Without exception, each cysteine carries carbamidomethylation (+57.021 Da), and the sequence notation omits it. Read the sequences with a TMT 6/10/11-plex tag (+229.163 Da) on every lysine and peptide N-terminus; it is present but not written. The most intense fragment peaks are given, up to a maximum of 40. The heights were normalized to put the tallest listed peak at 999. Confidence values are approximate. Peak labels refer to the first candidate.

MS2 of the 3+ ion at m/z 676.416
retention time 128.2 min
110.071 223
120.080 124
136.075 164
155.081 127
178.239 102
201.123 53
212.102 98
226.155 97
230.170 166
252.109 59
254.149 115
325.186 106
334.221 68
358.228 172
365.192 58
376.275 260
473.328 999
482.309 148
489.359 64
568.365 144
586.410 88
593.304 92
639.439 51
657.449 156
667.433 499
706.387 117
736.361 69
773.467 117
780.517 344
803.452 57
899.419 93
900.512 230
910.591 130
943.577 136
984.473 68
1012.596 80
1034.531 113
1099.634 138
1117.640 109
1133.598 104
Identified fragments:
136.075 imm Y
155.081 int. PG
230.170 whole tag
254.149 int. PGV
325.186 int. PGVA
358.228 b1
376.275 y1
473.328 y2
568.365 b3
586.410 y3
639.439 y4-H2O
657.449 y4
667.433 b4
780.517 b5
910.591 y7
943.577 b6
1012.596 b7-H2O
1099.634 b8-H2O
1117.640 b8
Putative peptide: QPLVIYSSPGVALPK (very high, 99%)
Mods: only the fixed ones
Formula: C90[13C]8H161N19[15N]2O24
Share of listed intensity explained: 65%
Cleavages seen: 10 of 14
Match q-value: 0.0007
Species: Felis catus
Observed mass: 2026.226 Da
Order taken from the database: P2-L3, P9-V11

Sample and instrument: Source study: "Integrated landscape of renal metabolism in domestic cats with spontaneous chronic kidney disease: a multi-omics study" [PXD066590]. In terms of species, the sample is from Felis catus. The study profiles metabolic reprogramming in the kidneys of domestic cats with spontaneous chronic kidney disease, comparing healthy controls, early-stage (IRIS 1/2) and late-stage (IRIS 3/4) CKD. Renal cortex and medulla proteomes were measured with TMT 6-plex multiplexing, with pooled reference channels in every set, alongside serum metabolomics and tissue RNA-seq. Sample conditions: material: kidney medulla. The proteins underwent trypsin digestion. Data acquired on Orbitrap Fusion Lumos.